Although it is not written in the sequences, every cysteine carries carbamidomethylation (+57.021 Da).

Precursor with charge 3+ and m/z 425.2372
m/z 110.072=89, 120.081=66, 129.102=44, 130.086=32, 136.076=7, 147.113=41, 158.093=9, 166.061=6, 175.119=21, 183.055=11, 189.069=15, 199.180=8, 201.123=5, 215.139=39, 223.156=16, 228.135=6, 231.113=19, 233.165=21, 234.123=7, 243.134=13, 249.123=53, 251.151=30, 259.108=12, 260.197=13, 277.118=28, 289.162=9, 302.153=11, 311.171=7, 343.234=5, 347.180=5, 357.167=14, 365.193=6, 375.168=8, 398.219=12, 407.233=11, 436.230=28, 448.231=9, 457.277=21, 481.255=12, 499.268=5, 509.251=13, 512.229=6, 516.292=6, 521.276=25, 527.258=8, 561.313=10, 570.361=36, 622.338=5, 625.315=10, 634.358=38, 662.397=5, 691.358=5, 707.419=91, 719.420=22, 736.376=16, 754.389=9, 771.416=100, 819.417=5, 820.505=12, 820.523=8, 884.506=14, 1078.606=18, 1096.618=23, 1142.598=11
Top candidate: IEFLHLNM(+15.99)LK
Match probability: 99%
Mods: oxidation on M8
Molecular formula: C59H96N14O15S
Calculated mass: 1272.6900 Da
Mass error: -0.2 ppm
Share of listed intensity explained: 73%
Backbone bonds with an ion: 8 of 9
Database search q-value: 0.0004
Order not shown by the fragments: I1-E2
Peak annotations:
| m/z | ion |
|---|---|
| 147.11 | y1 |
| 260.20 | y2 |
| 407.23 | y3 |
| 521.28 | y4 |
| 634.36 | y5 |
| 771.42 | y6 |
| 884.51 | y7 |
| 516.29 | y8++ |
| 243.13 | b2 |
| 129.10 | y1-H2O |
| 130.09 | y1-NH3 |
| 343.23 | y3-CH4SO |
| 457.28 | y4-CH4SO |
| 570.36 | y5-CH4SO |
| 707.42 | y6-CH4SO |
| 754.39 | y6-NH3 |
| 820.51 | y7-CH4SO |
| 1096.62 | y9-CH4SO |
| 1142.60 | y9-H2O |
| 622.34 | b5-H2O |
| 215.14 | a2 |
| 223.16 | int LH-CO |
| 228.14 | int LN |
| 249.12 | int EF-CO |
| 251.15 | int LH |
| 259.11 | int EF-H2O |
| 277.12 | int EF |
| 365.19 | int HLN |
| 375.17 | int LNM(+15.99) |
| 398.22 | int FLH |
| 512.23 | int HLNM(+15.99) |
| 527.26 | int EFLH |
| 110.07 | imm H |
| 120.08 | imm F |

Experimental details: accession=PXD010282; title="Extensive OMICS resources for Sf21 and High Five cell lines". Organisms in this study: Spodoptera frugiperda and Trichoplusia ni. Enzyme: trypsin. The peak lists were processed by MaxQuant, which moves fragments of known charge to their 1+ m/z.